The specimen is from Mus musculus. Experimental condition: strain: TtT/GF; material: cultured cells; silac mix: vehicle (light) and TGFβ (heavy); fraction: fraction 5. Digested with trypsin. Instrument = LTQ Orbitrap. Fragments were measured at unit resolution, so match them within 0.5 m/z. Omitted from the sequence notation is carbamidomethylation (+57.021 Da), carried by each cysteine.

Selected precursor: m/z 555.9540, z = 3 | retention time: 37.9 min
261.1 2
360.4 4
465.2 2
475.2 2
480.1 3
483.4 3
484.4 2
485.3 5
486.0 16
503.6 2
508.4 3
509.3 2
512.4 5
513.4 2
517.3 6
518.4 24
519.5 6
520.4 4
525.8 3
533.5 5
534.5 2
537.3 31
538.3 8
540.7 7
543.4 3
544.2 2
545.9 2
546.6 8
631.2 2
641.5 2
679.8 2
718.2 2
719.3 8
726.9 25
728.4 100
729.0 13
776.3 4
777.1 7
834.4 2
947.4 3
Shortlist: {"LPPPQGELDSEAAHAK[Label:13C(6)]": "99%"}
Theoretical neutral mass: 1664.8465 Da
Matched intensity: 38%
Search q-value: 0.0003
Source protein: Coiled-coil domain-containing protein 86 (Ccdc86, Q9JJ89)
Measured neutral mass: 1664.840 Da
What each peak is: 485.3 = y5-H2O, 486.0 = y14+++, 631.2 = y12++, 679.8 = y13++, 728.4 = y14++, 834.4 = y8